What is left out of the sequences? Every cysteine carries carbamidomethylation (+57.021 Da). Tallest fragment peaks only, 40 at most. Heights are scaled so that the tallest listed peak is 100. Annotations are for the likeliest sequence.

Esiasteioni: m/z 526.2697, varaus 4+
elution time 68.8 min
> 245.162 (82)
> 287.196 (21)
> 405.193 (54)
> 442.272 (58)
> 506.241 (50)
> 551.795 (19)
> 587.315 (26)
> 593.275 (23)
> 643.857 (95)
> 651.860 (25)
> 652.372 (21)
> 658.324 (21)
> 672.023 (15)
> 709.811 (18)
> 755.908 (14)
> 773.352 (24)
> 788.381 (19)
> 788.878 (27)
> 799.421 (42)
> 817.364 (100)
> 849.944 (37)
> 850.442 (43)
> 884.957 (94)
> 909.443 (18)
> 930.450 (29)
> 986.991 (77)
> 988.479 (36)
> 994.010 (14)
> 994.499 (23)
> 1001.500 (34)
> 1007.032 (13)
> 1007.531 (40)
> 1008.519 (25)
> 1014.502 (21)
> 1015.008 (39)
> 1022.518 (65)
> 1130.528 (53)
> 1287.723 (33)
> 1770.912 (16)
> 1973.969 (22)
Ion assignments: 287.196 = z2+; 551.795 = z9++; 587.315 = z10++; 643.857 = z11++; 755.908 = z13++; 799.421 = z14++; 849.944 = z15++; 245.162 = c2+; 405.193 = c3+; 506.241 = c4+; 593.275 = c5+; 817.364 = c7+; 930.450 = c8+; 1130.528 = c10+; 709.811 = c12++; 986.991 = c17++; 658.324 = c17+++; 1973.969 = z17+H+; 850.442 = z15++ iso1
Best hit: LNCTSSHLAECQATLLRK
Reliability: confident
Lower-ranked matches: nothing close
PTMs: only the fixed ones | Formula: C86H148N28O29S2 | Monoisotopic mass: 2101.0408 Da | Error: +4.2 ppm | Bond coverage: 11 of 17 | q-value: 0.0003 | Taxon: Mus musculus

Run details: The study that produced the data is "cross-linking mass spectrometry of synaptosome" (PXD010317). This sample is of Mus musculus origin. The sample: run type: fraction series; strain: C57BL/6; material: cerebellum; extract: synaptosome fraction; treatment: DSSO cross-linking; fraction: SCX fraction 19. Cleavage enzyme: trypsin. Mass spectrometer: LTQ Orbitrap Elite. Fragmentation method: ETD.